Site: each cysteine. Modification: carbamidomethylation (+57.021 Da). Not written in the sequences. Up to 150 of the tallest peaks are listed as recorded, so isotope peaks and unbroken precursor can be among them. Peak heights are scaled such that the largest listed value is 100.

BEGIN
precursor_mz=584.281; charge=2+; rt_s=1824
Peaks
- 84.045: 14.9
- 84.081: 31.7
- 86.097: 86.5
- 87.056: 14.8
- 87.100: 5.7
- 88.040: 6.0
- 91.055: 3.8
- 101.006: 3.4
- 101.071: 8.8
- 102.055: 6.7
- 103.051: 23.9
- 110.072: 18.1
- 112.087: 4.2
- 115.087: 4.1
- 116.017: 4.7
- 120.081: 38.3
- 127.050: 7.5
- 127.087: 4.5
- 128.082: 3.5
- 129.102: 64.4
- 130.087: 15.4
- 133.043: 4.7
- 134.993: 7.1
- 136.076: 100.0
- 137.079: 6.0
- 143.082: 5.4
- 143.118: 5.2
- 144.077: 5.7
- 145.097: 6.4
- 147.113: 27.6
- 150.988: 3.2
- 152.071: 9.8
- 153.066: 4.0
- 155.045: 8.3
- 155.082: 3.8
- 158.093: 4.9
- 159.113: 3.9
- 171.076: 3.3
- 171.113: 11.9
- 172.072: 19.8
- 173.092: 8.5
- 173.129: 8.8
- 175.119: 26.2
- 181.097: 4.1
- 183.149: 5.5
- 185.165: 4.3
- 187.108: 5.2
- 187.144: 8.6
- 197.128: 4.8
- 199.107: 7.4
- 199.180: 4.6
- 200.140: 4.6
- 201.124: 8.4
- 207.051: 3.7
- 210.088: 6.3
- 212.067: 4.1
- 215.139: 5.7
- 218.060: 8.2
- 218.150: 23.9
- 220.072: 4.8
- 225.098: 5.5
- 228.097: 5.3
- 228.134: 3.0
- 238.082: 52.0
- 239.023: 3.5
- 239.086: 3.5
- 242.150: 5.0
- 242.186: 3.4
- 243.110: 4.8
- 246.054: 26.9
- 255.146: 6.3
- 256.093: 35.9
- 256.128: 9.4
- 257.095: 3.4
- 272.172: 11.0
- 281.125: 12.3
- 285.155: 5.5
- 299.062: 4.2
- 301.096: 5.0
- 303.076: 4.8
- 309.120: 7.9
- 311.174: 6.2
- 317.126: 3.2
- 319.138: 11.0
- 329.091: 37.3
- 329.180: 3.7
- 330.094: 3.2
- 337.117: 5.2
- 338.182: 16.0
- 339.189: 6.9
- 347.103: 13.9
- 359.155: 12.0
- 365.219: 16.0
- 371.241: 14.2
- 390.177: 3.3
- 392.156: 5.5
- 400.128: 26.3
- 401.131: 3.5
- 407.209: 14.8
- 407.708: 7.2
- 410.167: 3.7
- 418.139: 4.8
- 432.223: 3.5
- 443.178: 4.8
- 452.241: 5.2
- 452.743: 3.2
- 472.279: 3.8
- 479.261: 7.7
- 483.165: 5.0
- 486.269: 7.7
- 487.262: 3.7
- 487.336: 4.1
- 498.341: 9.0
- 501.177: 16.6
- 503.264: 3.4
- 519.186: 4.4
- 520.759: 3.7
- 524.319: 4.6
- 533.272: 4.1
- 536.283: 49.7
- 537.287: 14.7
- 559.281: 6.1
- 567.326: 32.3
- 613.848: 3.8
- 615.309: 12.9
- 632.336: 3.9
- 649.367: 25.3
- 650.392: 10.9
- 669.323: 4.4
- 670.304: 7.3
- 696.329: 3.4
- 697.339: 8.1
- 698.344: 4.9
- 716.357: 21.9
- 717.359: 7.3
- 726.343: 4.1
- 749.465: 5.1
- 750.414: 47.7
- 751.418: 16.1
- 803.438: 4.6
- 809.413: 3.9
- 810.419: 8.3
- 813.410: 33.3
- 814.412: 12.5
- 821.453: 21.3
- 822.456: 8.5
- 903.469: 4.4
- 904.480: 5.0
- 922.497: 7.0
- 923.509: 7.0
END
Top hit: (+27.99)-GCTATLGNFAK
Match probability: 90%
Runners-up: nothing close
PTMs: formylation on the N-terminus
Elemental formula: C49H78N14O17S
Monoisotopic mass: 1166.5390 Da
Explained intensity: 42%
Bonds covered: 9 of 10
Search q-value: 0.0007
Neutral mass: 1166.547 Da
Order not shown by the fragments: G1-C2
Identified fragments: 147.113 = y1, 218.150 = y2, 365.219 = y3, 479.261 = y4, 536.283 = y5, 649.367 = y6, 750.414 = y7, 821.453 = y8, 922.497 = y9, 246.054 = b2, 347.103 = b3, 418.139 = b4, 519.186 = b5, 129.102 = y1-H2O, 130.087 = y1-NH3, 200.140 = y2-H2O, 201.124 = y2-NH3, 632.336 = y6-NH3, 803.438 = y8-H2O, 904.480 = y9-H2O, 329.091 = b3-H2O, 400.128 = b4-H2O, 501.177 = b5-H2O, 218.060 = a2, 285.155 = int LGN, 319.138 = int GNF, 390.177 = int GNFA, 432.223 = int LGNF, 84.081 = immonium K-NH3, 86.097 = immonium L/I, 87.056 = immonium N, 120.081 = immonium F, 133.043 = immonium C(cam), 87.100 = immonium L/I isotope, 330.094 = b3-H2O isotope, 401.131 = b4-H2O isotope, 537.287 = y5 isotope, 751.418 = y7 isotope, 822.456 = y8 isotope

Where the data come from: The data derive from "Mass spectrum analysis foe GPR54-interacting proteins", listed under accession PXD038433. The sample was taken from Mus musculus. Anti-Gpr54 co-IP from RAW264.7 whole-cell lysates; on-bead urea/DTT/iodoacetamide, trypsin digestion; nanoLC C18 (15 cm MagicC18) 100 min acetonitrile gradient; Q Exactive data-dependent top-10 MS/MS; Proteome Discoverer label-free search. Sample conditions: strain: RAW264.7; material: macrophage cell line whole-cell lysate; time: 20 minutes; extract: anti-Gpr54 immunoprecipitation, on-bead tryptic digest. Enzyme used for proteolysis: trypsin. Instrument: Q Exactive; fragmentation: HCD.